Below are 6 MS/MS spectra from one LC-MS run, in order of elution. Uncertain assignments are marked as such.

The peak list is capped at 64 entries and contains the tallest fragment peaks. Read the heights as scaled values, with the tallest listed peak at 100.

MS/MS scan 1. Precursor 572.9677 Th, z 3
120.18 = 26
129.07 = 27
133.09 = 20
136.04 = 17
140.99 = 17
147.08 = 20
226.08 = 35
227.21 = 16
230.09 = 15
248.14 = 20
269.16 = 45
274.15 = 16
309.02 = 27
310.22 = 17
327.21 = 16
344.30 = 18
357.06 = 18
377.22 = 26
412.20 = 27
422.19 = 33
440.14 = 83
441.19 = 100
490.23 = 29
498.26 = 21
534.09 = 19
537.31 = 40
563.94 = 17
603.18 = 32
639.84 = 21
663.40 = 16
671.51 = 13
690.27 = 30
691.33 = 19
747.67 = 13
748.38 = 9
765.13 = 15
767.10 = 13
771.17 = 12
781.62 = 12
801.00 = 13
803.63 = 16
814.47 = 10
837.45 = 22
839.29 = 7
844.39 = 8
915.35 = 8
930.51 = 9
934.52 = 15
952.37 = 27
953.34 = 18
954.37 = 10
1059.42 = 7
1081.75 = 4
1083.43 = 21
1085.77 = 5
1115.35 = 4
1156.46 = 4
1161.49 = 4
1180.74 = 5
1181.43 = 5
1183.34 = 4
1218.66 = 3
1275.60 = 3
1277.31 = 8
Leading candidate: PGATLPPMDFSILETK
Confidence in the match: high, 99%
Intensity explained: 60%; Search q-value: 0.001
Fragment ions:
120.18 = 26 [imm(F)]
129.07 = 27 [y1-H2O]
133.09 = 20 [?]
136.04 = 17 [?]
140.99 = 17 [?]
147.08 = 20 [y1]
226.08 = 35 [b3]
227.21 = 16 [?]
230.09 = 15 [y2-H2O]
248.14 = 20 [y2]
269.16 = 45 [b6++]
274.15 = 16 [?]
309.02 = 27 [b4-H2O]
310.22 = 17 [?]
327.21 = 16 [b4]
344.30 = 18 [?]
357.06 = 18 [?]
377.22 = 26 [y3]
412.20 = 27 [a5]
422.19 = 33 [b5-H2O]
440.14 = 83 [b5]
441.19 = 100 [b9++]
490.23 = 29 [y4]
498.26 = 21 [?]
534.09 = 19 [?]
537.31 = 40 [b6]
563.94 = 17 [?]
603.18 = 32 [y5]
639.84 = 21 [?]
663.40 = 16 [?]
671.51 = 13 [?]
690.27 = 30 [y6]
691.33 = 19 [?]
747.67 = 13 [?]
748.38 = 9 [?]
765.13 = 15 [?]
767.10 = 13 [?]
771.17 = 12 [?]
781.62 = 12 [?]
801.00 = 13 [?]
803.63 = 16 [?]
814.47 = 10 [?]
837.45 = 22 [y7]
839.29 = 7 [?]
844.39 = 8 [?]
915.35 = 8 [?]
930.51 = 9 [?]
934.52 = 15 [?]
952.37 = 27 [y8]
953.34 = 18 [y8 isotope]
954.37 = 10 [?]
1059.42 = 7 [?]
1081.75 = 4 [?]
1083.43 = 21 [y9]
1085.77 = 5 [?]
1115.35 = 4 [?]
1156.46 = 4 [?]
1161.49 = 4 [?]
1180.74 = 5 [y10]
1181.43 = 5 [?]
1183.34 = 4 [?]
1218.66 = 3 [?]
1275.60 = 3 [?]
1277.31 = 8 [?]

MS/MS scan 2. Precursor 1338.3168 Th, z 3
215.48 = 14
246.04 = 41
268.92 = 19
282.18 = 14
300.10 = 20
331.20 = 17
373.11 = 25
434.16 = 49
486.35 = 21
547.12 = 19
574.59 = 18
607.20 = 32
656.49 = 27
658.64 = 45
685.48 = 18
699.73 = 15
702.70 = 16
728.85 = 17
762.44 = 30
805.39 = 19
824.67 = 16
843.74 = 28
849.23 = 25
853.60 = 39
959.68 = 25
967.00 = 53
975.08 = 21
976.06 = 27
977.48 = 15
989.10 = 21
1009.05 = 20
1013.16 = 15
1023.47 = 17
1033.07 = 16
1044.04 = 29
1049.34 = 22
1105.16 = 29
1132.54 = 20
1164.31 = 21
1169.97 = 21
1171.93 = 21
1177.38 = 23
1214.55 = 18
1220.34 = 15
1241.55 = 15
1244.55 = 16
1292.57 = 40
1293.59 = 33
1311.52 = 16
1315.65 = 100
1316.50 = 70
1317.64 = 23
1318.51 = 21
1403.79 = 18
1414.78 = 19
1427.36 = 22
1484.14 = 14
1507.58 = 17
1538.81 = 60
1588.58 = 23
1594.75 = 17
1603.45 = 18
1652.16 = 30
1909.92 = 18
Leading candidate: MNPYPVPEHLDNVPTTSGIPYGMSVPLDESNLIADTK via the M+1 peak
Confidence in the match: medium, 65%
Could also be: MNPYPVPEHLDN(+0.98)VPTTSGIPYGMSVPLDESNLIADTK (very low, 25%)
Deamidation and a 13C precursor both add about 1 Da.
Fragment ions for the leading candidate:
215.48 = 14 [?]
246.04 = 41 [b2]
268.92 = 19 [?]
282.18 = 14 [?]
300.10 = 20 [?]
331.20 = 17 [?]
373.11 = 25 [?]
434.16 = 49 [y4]
486.35 = 21 [?]
547.12 = 19 [?]
574.59 = 18 [?]
607.20 = 32 [?]
656.49 = 27 [?]
658.64 = 45 [y12++]
685.48 = 18 [?]
699.73 = 15 [?]
702.70 = 16 [?]
728.85 = 17 [?]
762.44 = 30 [?]
805.39 = 19 [?]
824.67 = 16 [?]
843.74 = 28 [?]
849.23 = 25 [?]
853.60 = 39 [?]
959.68 = 25 [?]
967.00 = 53 [?]
975.08 = 21 [?]
976.06 = 27 [?]
977.48 = 15 [?]
989.10 = 21 [?]
1009.05 = 20 [?]
1013.16 = 15 [?]
1023.47 = 17 [?]
1033.07 = 16 [?]
1044.04 = 29 [?]
1049.34 = 22 [?]
1105.16 = 29 [?]
1132.54 = 20 [?]
1164.31 = 21 [?]
1169.97 = 21 [?]
1171.93 = 21 [?]
1177.38 = 23 [?]
1214.55 = 18 [?]
1220.34 = 15 [?]
1241.55 = 15 [?]
1244.55 = 16 [y24-H2O++]
1292.57 = 40 [?]
1293.59 = 33 [?]
1311.52 = 16 [?]
1315.65 = 100 [y12]
1316.50 = 70 [y12 isotope]
1317.64 = 23 [?]
1318.51 = 21 [?]
1403.79 = 18 [?]
1414.78 = 19 [y13]
1427.36 = 22 [?]
1484.14 = 14 [?]
1507.58 = 17 [?]
1538.81 = 60 [?]
1588.58 = 23 [?]
1594.75 = 17 [?]
1603.45 = 18 [?]
1652.16 = 30 [?]
1909.92 = 18 [?]

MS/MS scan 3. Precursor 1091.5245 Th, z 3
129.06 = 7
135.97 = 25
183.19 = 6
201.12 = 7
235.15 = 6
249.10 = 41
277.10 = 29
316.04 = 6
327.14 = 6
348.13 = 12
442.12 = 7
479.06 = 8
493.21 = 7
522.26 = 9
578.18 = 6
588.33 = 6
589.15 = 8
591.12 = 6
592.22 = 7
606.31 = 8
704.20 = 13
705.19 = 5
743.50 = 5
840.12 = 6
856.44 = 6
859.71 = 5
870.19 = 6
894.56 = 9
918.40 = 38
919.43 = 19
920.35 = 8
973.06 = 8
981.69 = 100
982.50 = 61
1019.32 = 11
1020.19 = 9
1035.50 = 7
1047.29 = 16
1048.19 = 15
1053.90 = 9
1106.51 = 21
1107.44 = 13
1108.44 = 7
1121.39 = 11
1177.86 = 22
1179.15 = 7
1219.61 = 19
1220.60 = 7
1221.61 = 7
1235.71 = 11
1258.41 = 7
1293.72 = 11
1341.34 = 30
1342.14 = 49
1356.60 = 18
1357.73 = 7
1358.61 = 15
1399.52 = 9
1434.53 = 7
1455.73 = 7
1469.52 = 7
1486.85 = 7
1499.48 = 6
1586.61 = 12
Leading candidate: IYAEDPDN(+0.98)NFMPGAGPLLHLSTPPSDVFTR
Confidence in the match: fairly high, 85%
Could also be: IYAEDPDNN(+0.98)FMPGAGPLLHLSTPPSDVFTR (very low, 10%)
The site of the modification is ambiguous.
Intensity explained: 53%
Fragment ions for the leading candidate:
129.06 = 7 [?]
135.97 = 25 [imm(Y)]
183.19 = 6 [?]
201.12 = 7 [?]
235.15 = 6 [?]
249.10 = 41 [a2]
277.10 = 29 [b2]
316.04 = 6 [?]
327.14 = 6 [?]
348.13 = 12 [b3]
442.12 = 7 [?]
479.06 = 8 [?]
493.21 = 7 [?]
522.26 = 9 [y4]
578.18 = 6 [?]
588.33 = 6 [?]
589.15 = 8 [?]
591.12 = 6 [?]
592.22 = 7 [b5]
606.31 = 8 [?]
704.20 = 13 [?]
705.19 = 5 [?]
743.50 = 5 [?]
840.12 = 6 [?]
856.44 = 6 [?]
859.71 = 5 [?]
870.19 = 6 [?]
894.56 = 9 [y25+++]
918.40 = 38 [y8]
919.43 = 19 [y8 isotope]
920.35 = 8 [?]
973.06 = 8 [?]
981.69 = 100 [y19++]
982.50 = 61 [?]
1019.32 = 11 [y9]
1020.19 = 9 [y9 isotope]
1035.50 = 7 [?]
1047.29 = 16 [y20++]
1048.19 = 15 [?]
1053.90 = 9 [y29+++]
1106.51 = 21 [y10]
1107.44 = 13 [y10 isotope]
1108.44 = 7 [?]
1121.39 = 11 [?]
1177.86 = 22 [y22++ or b22++]
1179.15 = 7 [?]
1219.61 = 19 [y11]
1220.60 = 7 [y11 isotope]
1221.61 = 7 [?]
1235.71 = 11 [?]
1258.41 = 7 [?]
1293.72 = 11 [?]
1341.34 = 30 [y25++]
1342.14 = 49 [?]
1356.60 = 18 [y12]
1357.73 = 7 [y12 isotope]
1358.61 = 15 [?]
1399.52 = 9 [?]
1434.53 = 7 [?]
1455.73 = 7 [?]
1469.52 = 7 [?]
1486.85 = 7 [?]
1499.48 = 6 [?]
1586.61 = 12 [?]

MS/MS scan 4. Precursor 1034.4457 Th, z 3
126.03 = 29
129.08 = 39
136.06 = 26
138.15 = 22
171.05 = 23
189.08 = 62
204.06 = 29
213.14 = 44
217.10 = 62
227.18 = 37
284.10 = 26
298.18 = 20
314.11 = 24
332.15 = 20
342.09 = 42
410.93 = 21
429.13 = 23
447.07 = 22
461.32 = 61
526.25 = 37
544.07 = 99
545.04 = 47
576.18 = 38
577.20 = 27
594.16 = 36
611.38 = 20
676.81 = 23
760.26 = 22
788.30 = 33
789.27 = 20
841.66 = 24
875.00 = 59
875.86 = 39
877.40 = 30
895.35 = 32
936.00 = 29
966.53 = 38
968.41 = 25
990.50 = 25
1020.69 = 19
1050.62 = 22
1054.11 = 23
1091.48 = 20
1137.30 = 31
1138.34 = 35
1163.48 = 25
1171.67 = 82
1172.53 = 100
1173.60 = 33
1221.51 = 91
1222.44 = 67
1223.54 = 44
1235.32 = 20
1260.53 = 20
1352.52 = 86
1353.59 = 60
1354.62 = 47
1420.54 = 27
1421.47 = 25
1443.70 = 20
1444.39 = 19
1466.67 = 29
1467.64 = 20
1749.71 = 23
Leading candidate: SEPDESDPFSFDGPEIM(+15.99)GCT(-18.01)GCLIDWKK
Confidence in the match: very low, 15%
Could also be: SEPDESDPFSFDGPE(-18.01)IM(+15.99)GCTGCLIDWKK (very low, 10%); SEPDESDPFSFDGPEIMGCT(-18.01)GCLIDW(+15.99)KK (very low, 5%)
The site of the modification is ambiguous.
Fragment ions for the leading candidate:
126.03 = 29 [?]
129.08 = 39 [y1-H2O]
136.06 = 26 [?]
138.15 = 22 [y2++]
171.05 = 23 [?]
189.08 = 62 [a2]
204.06 = 29 [?]
213.14 = 44 [?]
217.10 = 62 [b2]
227.18 = 37 [?]
284.10 = 26 [?]
298.18 = 20 [?]
314.11 = 24 [b3]
332.15 = 20 [?]
342.09 = 42 [?]
410.93 = 21 [?]
429.13 = 23 [b4]
447.07 = 22 [?]
461.32 = 61 [y3]
526.25 = 37 [?]
544.07 = 99 [?]
545.04 = 47 [?]
576.18 = 38 [y4]
577.20 = 27 [?]
594.16 = 36 [?]
611.38 = 20 [?]
676.81 = 23 [y12++]
760.26 = 22 [b7]
788.30 = 33 [?]
789.27 = 20 [?]
841.66 = 24 [?]
875.00 = 59 [y16++]
875.86 = 39 [?]
877.40 = 30 [?]
895.35 = 32 [?]
936.00 = 29 [?]
966.53 = 38 [?]
968.41 = 25 [b18-H2O++]
990.50 = 25 [?]
1020.69 = 19 [?]
1050.62 = 22 [?]
1054.11 = 23 [?]
1091.48 = 20 [b10]
1137.30 = 31 [?]
1138.34 = 35 [?]
1163.48 = 25 [?]
1171.67 = 82 [y21++]
1172.53 = 100 [?]
1173.60 = 33 [?]
1221.51 = 91 [?]
1222.44 = 67 [?]
1223.54 = 44 [?]
1235.32 = 20 [?]
1260.53 = 20 [?]
1352.52 = 86 [y12]
1353.59 = 60 [?]
1354.62 = 47 [?]
1420.54 = 27 [?]
1421.47 = 25 [?]
1443.70 = 20 [?]
1444.39 = 19 [?]
1466.67 = 29 [?]
1467.64 = 20 [?]
1749.71 = 23 [b16]

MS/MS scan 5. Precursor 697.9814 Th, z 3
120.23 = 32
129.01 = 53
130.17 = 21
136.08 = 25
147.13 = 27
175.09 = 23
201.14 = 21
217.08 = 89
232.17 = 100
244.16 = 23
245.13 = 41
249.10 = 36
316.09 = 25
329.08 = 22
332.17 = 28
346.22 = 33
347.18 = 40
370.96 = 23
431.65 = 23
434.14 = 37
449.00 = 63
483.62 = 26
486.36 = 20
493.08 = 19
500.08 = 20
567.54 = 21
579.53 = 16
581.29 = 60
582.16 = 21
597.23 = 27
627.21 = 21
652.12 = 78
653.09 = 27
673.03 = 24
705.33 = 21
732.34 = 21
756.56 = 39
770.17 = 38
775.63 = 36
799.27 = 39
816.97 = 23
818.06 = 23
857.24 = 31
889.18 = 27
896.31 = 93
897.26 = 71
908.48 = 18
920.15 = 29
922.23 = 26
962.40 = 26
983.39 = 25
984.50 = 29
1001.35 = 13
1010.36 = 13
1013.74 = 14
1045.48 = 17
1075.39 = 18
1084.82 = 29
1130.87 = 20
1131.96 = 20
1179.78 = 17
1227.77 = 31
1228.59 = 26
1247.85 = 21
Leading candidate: EFSIESGDPFSPFAFSN(+0.98)GR
Confidence in the match: high, 99%
Intensity explained: 42%; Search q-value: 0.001
Fragment ions:
120.23 = 32 [imm(F)]
129.01 = 53 [?]
130.17 = 21 [?]
136.08 = 25 [?]
147.13 = 27 [?]
175.09 = 23 [y1]
201.14 = 21 [?]
217.08 = 89 [?]
232.17 = 100 [y2]
244.16 = 23 [?]
245.13 = 41 [?]
249.10 = 36 [a2]
316.09 = 25 [?]
329.08 = 22 [y3-H2O]
332.17 = 28 [?]
346.22 = 33 [?]
347.18 = 40 [y3]
370.96 = 23 [?]
431.65 = 23 [?]
434.14 = 37 [y4]
449.00 = 63 [y8++]
483.62 = 26 [?]
486.36 = 20 [?]
493.08 = 19 [?]
500.08 = 20 [?]
567.54 = 21 [?]
579.53 = 16 [?]
581.29 = 60 [y5]
582.16 = 21 [y5 isotope]
597.23 = 27 [?]
627.21 = 21 [?]
652.12 = 78 [y6]
653.09 = 27 [y6 isotope]
673.03 = 24 [?]
705.33 = 21 [?]
732.34 = 21 [b7-H2O]
756.56 = 39 [b14++]
770.17 = 38 [?]
775.63 = 36 [?]
799.27 = 39 [y7]
816.97 = 23 [?]
818.06 = 23 [?]
857.24 = 31 [?]
889.18 = 27 [?]
896.31 = 93 [y8]
897.26 = 71 [?]
908.48 = 18 [y17++]
920.15 = 29 [?]
922.23 = 26 [?]
962.40 = 26 [b9]
983.39 = 25 [y9]
984.50 = 29 [?]
1001.35 = 13 [?]
1010.36 = 13 [?]
1013.74 = 14 [?]
1045.48 = 17 [?]
1075.39 = 18 [?]
1084.82 = 29 [?]
1130.87 = 20 [?]
1131.96 = 20 [?]
1179.78 = 17 [?]
1227.77 = 31 [y11]
1228.59 = 26 [y11 isotope]
1247.85 = 21 [?]

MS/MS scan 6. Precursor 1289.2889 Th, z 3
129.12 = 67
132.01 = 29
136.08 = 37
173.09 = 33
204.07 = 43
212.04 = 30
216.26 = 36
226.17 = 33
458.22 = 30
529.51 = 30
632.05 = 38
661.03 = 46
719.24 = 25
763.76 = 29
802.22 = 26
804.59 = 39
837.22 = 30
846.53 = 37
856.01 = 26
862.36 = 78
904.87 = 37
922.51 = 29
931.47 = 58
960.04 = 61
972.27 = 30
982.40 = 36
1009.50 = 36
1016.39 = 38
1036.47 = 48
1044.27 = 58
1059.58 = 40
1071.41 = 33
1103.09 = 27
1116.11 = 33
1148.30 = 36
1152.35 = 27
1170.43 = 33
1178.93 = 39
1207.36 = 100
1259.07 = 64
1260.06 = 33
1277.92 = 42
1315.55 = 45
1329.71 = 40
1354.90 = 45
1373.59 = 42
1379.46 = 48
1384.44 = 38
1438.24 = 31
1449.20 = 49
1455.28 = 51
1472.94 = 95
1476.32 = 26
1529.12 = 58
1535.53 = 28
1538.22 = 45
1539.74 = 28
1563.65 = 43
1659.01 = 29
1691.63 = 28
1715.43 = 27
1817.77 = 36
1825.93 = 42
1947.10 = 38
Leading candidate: MNIKQNGTNHQDQDLNSLLDGIEEVNGNLIQTDGK
Confidence in the match: very low, 35%
Fragment ions:
129.12 = 67 [y1-H2O]
132.01 = 29 [?]
136.08 = 37 [?]
173.09 = 33 [?]
204.07 = 43 [y2]
212.04 = 30 [?]
216.26 = 36 [?]
226.17 = 33 [?]
458.22 = 30 [?]
529.51 = 30 [?]
632.05 = 38 [?]
661.03 = 46 [y6]
719.24 = 25 [?]
763.76 = 29 [?]
802.22 = 26 [?]
804.59 = 39 [?]
837.22 = 30 [?]
846.53 = 37 [?]
856.01 = 26 [?]
862.36 = 78 [?]
904.87 = 37 [?]
922.51 = 29 [?]
931.47 = 58 [?]
960.04 = 61 [?]
972.27 = 30 [?]
982.40 = 36 [?]
1009.50 = 36 [?]
1016.39 = 38 [?]
1036.47 = 48 [?]
1044.27 = 58 [?]
1059.58 = 40 [y10]
1071.41 = 33 [?]
1103.09 = 27 [?]
1116.11 = 33 [?]
1148.30 = 36 [?]
1152.35 = 27 [?]
1170.43 = 33 [?]
1178.93 = 39 [y22++]
1207.36 = 100 [?]
1259.07 = 64 [?]
1260.06 = 33 [?]
1277.92 = 42 [?]
1315.55 = 45 [?]
1329.71 = 40 [?]
1354.90 = 45 [b24++]
1373.59 = 42 [?]
1379.46 = 48 [?]
1384.44 = 38 [?]
1438.24 = 31 [?]
1449.20 = 49 [?]
1455.28 = 51 [?]
1472.94 = 95 [?]
1476.32 = 26 [?]
1529.12 = 58 [?]
1535.53 = 28 [?]
1538.22 = 45 [?]
1539.74 = 28 [?]
1563.65 = 43 [?]
1659.01 = 29 [?]
1691.63 = 28 [?]
1715.43 = 27 [?]
1817.77 = 36 [?]
1825.93 = 42 [?]
1947.10 = 38 [?]

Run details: Material from Xenopus laevis was analysed. Experimental condition: material: egg extract; extract: biotinylated H3.3 N-terminal tail peptide pull-down, streptavidin beads. Proteins were digested with trypsin. Instrument: Orbitrap Fusion; fragmentation: HCD. Fragment tolerance: 0.5 m/z.